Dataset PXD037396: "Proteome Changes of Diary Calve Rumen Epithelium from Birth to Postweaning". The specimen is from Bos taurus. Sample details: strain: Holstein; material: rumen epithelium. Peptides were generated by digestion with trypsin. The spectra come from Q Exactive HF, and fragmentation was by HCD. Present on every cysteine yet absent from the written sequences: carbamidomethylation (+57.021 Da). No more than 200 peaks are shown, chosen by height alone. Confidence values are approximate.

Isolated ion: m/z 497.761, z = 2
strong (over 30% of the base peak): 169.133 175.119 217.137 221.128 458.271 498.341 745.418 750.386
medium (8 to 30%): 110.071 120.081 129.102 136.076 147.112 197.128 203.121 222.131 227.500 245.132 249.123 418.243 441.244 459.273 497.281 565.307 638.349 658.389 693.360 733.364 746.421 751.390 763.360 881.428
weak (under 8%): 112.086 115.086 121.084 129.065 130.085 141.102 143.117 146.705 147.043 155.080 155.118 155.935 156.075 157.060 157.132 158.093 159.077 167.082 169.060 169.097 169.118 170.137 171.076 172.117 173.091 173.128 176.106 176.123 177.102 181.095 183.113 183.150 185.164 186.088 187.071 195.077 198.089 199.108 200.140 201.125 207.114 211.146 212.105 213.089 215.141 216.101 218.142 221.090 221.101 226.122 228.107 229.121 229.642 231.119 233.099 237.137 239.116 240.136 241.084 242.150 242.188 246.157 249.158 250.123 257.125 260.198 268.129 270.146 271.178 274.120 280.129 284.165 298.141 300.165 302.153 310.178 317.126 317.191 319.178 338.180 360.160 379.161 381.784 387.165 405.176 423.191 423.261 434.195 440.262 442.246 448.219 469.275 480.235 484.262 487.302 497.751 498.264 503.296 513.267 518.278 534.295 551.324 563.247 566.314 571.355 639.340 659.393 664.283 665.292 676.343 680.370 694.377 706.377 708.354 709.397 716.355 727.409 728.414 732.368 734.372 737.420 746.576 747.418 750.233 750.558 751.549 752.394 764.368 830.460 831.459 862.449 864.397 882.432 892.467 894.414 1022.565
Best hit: LMGQFTAAR (near certain, 99%)
Modifications: none | Elemental formula: C43H71N13O12S | Calculated mass: 993.5066 Da | Explained intensity: 31% | Bonds covered: 8 of 8 | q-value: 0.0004
Peak identities: 175.119 -> y1, 246.157 -> y2, 317.191 -> y3, 418.243 -> y4, 565.307 -> y5, 693.360 -> y6, 750.386 -> y7, 881.428 -> y8, 245.132 -> b2, 302.153 -> b3, 158.093 -> y1-NH3, 300.165 -> y3-NH3, 676.343 -> y6-NH3, 338.180 -> y6-H2O^2, 732.368 -> y7-H2O, 733.364 -> y7-NH3, 864.397 -> y8-NH3, 217.137 -> a2, 317.126 -> int(MGQ), 448.219 -> int(QFTA), 112.086 -> immonium R-NH3, 120.081 -> immonium F, 121.084 -> immonium F+i, 176.123 -> y1+i, 218.142 -> a2+i, 566.314 -> y5+i, 734.372 -> y7-NH3+i, 751.390 -> y7+i, 752.394 -> y7+2i, 882.432 -> y8+i